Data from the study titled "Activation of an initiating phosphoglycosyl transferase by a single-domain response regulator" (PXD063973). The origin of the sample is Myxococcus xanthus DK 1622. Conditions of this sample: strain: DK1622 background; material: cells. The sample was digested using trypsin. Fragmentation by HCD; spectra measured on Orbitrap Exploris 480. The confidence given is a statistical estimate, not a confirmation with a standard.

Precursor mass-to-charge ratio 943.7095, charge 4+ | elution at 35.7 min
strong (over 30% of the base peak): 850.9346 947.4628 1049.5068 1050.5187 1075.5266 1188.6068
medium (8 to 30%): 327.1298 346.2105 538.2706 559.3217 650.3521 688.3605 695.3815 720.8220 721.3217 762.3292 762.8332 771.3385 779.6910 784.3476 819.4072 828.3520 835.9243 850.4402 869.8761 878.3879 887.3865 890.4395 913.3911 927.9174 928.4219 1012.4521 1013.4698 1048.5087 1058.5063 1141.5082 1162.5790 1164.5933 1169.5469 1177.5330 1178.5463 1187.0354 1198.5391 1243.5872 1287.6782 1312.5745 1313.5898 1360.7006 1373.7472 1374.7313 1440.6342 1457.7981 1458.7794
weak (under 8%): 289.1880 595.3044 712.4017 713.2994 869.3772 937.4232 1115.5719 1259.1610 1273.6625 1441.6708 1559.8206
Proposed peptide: TTLSHDEEVEGNQTMTVGGNLTGLVLQGAMENVGAAK (99%)
Modified residues: none
Precursor error: -0.1 ppm
Matched intensity: 59%
Bond coverage: 20 of 36
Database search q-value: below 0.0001
Taxon: Myxococcus xanthus
Precursor neutral mass: 3770.809 Da
Order not fixed by the main ion series: T1-E7, M15-T16, V17-T22, G23-L24, N32-V33, A35-K37
Identified fragments:
289.19,y3
346.21,y4
538.27,y11++
559.32,y6
688.36,y7
720.82,b13++
721.32,b13++ iso1
762.33,b14-H2O++
762.83,b14-NH3++
771.34,b14++
784.35,b7
819.41,y8
828.35,b15-NH3++
878.39,b16-H2O++
887.39,b16++
890.44,y9
913.39,b8
927.92,b17-H2O++
928.42,b17-NH3++
947.46,y10
1012.45,b9
1058.51,y11-NH3
1075.53,y11
1141.51,b10
1177.53,b23-H2O++
1188.61,y12
1198.54,b11
1287.68,y13
1312.57,b12
1440.63,b13
1457.80,y15